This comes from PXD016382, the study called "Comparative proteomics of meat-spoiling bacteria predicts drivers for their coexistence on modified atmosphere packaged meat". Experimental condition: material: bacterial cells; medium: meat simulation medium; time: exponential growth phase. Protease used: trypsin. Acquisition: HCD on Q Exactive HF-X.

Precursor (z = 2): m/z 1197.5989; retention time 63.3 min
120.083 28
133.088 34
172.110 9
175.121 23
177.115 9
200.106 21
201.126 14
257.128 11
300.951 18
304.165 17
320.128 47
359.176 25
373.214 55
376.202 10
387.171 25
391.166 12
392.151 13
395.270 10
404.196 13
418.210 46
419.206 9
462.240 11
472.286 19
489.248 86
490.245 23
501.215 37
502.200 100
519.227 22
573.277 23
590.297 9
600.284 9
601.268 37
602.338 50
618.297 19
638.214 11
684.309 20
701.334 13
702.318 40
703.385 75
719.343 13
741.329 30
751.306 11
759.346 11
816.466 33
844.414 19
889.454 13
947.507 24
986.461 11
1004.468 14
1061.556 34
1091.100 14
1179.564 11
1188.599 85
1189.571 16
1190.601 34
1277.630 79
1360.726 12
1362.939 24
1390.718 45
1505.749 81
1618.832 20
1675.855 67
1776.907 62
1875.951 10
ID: QAGFDVTGLDLSENMLTLANER
ID confidence: 0.99
Mods: none
Formula: C101H164N28O37S
Monoisotopic mass: 2393.1533 Da
Mass error: +12.5 ppm
Intensity explained: 75%
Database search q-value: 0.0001
Measured neutral mass: 2393.183 Da
Marked peaks:
| m/z | ion |
|---|---|
| 502.200 | b5-NH3 |
| 489.248 | y4 |
| 1188.599 | parent-H2O^2 |
| 1505.749 | y13 |
| 1277.630 | y11 |
| 703.385 | y6 |
| 1675.855 | y15 |
| 1776.907 | y16 |
| 602.338 | y5 |
| 320.128 | GFD internal |
| 418.210 | y3 |
| 1390.718 | y12 |
| 702.318 | b7-NH3 |
| 501.215 | b5-H2O |
| 601.268 | b6-NH3 |
| 1190.601 | y10 |
| 1061.556 | y9 |
| 816.466 | y7 |
| 120.083 | immonium F |
| 387.171 | b4-NH3 |
| 947.507 | y8 |
| 175.121 | y1 |
| 519.227 | b5 |
| 200.106 | b2 |
| 1618.832 | y14 |
| 618.297 | b6 |
| 304.165 | y2 |
| 201.126 | VT internal |
| 404.196 | b4 |
| 889.454 | b9 |
| 701.334 | b7-H2O |
| 719.343 | b7 |
| 391.166 | AGFD internal |
| 759.346 | b8-NH3 |
| 257.128 | b3 |
| 376.202 | a4 |
| 172.110 | a2 |
| 600.284 | b6-H2O |
| 590.297 | a6 |